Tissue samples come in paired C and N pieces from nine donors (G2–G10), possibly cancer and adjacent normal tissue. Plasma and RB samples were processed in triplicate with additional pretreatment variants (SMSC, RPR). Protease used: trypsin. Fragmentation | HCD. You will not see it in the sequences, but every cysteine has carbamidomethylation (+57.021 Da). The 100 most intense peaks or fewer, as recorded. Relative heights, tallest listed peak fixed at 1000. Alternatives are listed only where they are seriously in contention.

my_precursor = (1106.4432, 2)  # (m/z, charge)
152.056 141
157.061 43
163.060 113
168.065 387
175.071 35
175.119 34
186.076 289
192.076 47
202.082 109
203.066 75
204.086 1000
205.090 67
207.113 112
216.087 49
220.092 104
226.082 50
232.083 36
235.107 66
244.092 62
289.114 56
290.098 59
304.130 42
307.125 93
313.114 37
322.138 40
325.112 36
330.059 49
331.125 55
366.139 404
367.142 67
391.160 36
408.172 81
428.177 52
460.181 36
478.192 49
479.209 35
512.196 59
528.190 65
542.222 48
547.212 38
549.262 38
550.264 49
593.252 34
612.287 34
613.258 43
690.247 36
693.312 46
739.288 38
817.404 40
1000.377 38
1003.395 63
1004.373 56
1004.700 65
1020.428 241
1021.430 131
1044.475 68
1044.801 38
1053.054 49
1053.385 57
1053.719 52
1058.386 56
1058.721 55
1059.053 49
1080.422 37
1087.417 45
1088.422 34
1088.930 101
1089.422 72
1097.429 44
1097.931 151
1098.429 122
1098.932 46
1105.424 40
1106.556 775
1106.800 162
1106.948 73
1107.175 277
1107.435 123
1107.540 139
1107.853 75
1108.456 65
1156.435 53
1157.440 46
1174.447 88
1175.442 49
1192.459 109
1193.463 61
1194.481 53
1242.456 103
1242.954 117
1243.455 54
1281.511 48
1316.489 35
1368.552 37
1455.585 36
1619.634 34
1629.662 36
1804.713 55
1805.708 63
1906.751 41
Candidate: SFSSSSSSSSSSSPSNENATSNS
Posterior probability: 0.99
Mods: none
Molecular formula: C83H130N26O45
Calculated monoisotopic mass: 2210.8683 Da
Mass error: +1.6 ppm
Matched intensity: 31%
Bonds covered: 12 of 22
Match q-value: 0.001
Order not shown by the fragments: S1-F2, P14-E17, N22-S23
Fragment ions: 202.082 [y2-18] | 203.066 [y2-17] | 207.113 [a2] | 220.092 [y2] | 235.107 [b2] | 289.114 [y3-18] | 290.098 [y3-17] | 304.130 [b3-18] | 307.125 [y3] | 313.114 [SNE-18 internal] | 322.138 [b3] | 331.125 [SNE internal] | 391.160 [b4-18] | 408.172 [y4] | 428.177 [PSNE internal] | 478.192 [b5-18] | 479.209 [y5] | 542.222 [PSNEN internal] | 593.252 [y6] | 613.258 [PSNENA internal] | 739.288 [b8-18] | 1000.377 [b11-18] | 1003.395 [y10-17] | 1020.428 [y10] | 1021.430 [y10 M+1] | 1087.417 [b12-18] | 1088.422 [b12-18 M+1] | 1097.429 [parent-18(2+)] | 1097.931 [parent-17(2+)] | 1098.429 [parent-17(2+) M+1] | 1098.932 [parent-17(2+) M+2] | 1174.447 [b13-18] | 1175.442 [b13-18 M+1] | 1192.459 [b13] | 1193.463 [b13 M+1] | 1194.481 [y12] | 1281.511 [y13] | 1368.552 [y14] | 1455.585 [y15] | 1619.634 [b17] | 1804.713 [b19] | 1805.708 [b19 M+1]